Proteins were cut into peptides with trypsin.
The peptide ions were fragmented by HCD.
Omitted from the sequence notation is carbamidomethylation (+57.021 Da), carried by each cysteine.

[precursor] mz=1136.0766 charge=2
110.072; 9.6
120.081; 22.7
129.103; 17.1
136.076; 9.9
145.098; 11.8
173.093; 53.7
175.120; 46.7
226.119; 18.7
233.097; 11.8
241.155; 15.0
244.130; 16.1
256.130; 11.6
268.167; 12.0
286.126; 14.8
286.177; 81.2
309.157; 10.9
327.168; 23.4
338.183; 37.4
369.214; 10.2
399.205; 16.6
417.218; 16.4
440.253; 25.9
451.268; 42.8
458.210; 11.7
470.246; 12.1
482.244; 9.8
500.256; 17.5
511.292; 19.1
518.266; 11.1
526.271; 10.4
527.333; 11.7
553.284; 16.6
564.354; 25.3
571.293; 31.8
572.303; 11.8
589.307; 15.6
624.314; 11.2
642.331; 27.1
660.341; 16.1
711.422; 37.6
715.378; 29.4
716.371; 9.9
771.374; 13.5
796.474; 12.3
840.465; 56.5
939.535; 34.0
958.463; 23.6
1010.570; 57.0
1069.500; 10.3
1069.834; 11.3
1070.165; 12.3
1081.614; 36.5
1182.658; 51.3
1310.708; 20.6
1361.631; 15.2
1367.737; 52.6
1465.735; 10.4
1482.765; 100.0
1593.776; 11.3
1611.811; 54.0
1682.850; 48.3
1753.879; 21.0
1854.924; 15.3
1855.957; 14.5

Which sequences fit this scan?
TALMTAAEN[Deamidated]GQTAAVEFLLYR
Match confidence: 99%

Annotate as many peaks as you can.
y13 1482.77, b3 286.18, y8 1010.57, y6 840.47, y14 1611.81, b2 173.09, y12 1367.74, y10 1182.66, y15 1682.85, y1 175.12, y3 451.27, y5 711.42, y2 338.18, y9 1081.61, y7 939.54, b6-H2O 571.29, b7-H2O 642.33, y4 564.35, immonium F 120.08, y16 1753.88, y11 1310.71, internal TAA-H2O 226.12, b5-H2O 500.26, b4-H2O 399.21, b4 417.22, internal TAA 244.13, b7 660.34, b6 589.31, y17 1854.92, b8-H2O 771.37, b3-H2O 268.17, a2 145.10, internal MT 233.10, b5 518.27, y13-NH3 1465.74, immonium Y 136.08

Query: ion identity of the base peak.
m/z 1482.765 is due to y13, that is, the last 13 residues (NGQTAAVEFLLYR), charge 1+.

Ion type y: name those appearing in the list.
y1, y2, y3, y4, y5, y6, y7, y8, y9, y10, y11, y12, y13, y14, y15, y16 and y17.

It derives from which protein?
Serine/threonine-protein phosphatase 6 regulatory ankyrin repeat subunit C (ANKRD52, Q8NB46), residues 893 to 913.